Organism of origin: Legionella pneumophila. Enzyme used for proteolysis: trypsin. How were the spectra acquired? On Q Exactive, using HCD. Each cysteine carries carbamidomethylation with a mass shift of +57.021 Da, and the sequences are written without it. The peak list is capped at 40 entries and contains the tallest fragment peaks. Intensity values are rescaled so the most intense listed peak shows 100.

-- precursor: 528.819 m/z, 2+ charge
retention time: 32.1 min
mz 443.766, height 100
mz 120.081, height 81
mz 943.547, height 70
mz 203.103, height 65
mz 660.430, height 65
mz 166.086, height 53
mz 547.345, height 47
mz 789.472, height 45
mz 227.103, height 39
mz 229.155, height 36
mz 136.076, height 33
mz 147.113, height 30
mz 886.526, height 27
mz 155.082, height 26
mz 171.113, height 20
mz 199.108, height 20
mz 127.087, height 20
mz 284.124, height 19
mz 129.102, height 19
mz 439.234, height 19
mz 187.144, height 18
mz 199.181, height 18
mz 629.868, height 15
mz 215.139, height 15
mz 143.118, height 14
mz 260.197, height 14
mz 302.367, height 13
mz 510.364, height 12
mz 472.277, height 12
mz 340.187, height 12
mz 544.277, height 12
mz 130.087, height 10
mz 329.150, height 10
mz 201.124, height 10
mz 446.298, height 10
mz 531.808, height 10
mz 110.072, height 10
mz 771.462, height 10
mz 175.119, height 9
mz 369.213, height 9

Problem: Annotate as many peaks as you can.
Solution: y1 +K (147.113), y2 +L (260.197), y4 +SV (446.298), y5 +T (547.345), y6 +I (660.430), y7 +E (789.472), y8 +P (886.526), y8^2+ (443.766), y9 +G (943.547), y9^2+ (472.277), b2 +IG (171.113), y1-H2O (129.102), y1-NH3 (130.087), y7-H2O (771.462), a2 (143.118), internal GP-CO (127.087), internal GP (155.082), internal IT-CO (187.144), internal PE-CO (199.108), internal IT (215.139), internal PE (227.103), internal GPE (284.124), internal PEI (340.187)

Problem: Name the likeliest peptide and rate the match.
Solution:
* IGPEITSVLK - 0.99